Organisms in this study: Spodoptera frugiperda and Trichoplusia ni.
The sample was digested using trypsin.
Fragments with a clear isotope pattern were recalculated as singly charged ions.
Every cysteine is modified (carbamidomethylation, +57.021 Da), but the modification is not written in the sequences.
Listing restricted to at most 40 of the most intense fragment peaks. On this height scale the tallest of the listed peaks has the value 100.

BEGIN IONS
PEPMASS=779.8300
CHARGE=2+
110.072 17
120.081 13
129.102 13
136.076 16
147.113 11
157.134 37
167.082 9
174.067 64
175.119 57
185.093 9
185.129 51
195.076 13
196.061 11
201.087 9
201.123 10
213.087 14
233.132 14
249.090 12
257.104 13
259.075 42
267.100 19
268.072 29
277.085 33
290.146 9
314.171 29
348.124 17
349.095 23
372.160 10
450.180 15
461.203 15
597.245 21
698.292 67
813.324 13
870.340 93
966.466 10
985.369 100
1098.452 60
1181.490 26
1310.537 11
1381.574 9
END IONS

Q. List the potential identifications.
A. LAEM(+15.99)LDGDTFCDR [near certain, 99%]

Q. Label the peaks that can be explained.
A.
m/z 175.119: y1
m/z 290.146: y2
m/z 450.180: y3
m/z 597.245: y4
m/z 698.292: y5
m/z 813.324: y6
m/z 870.340: y7
m/z 985.369: y8
m/z 1098.452: y9
m/z 185.129: b2
m/z 314.171: b3
m/z 461.203: b4
m/z 1181.490: y10-CH4SO
m/z 1310.537: y11-CH4SO
m/z 1381.574: y12-CH4SO
m/z 157.134: a2
m/z 201.087: int AE
m/z 249.090: int EM(+15.99)-CO
m/z 259.075: int EM(+15.99)-H2O
m/z 277.085: int EM(+15.99)
m/z 348.124: int AEM(+15.99)
m/z 120.081: immonium F

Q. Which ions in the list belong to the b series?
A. b2, b3 and b4.

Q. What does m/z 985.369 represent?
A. That peak, m/z 985.369, is y8: the last 8 residues (DGDTFCDR), charge 1+.

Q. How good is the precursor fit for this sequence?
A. The error is +1.0 ppm relative to the theoretical m/z of 779.8292.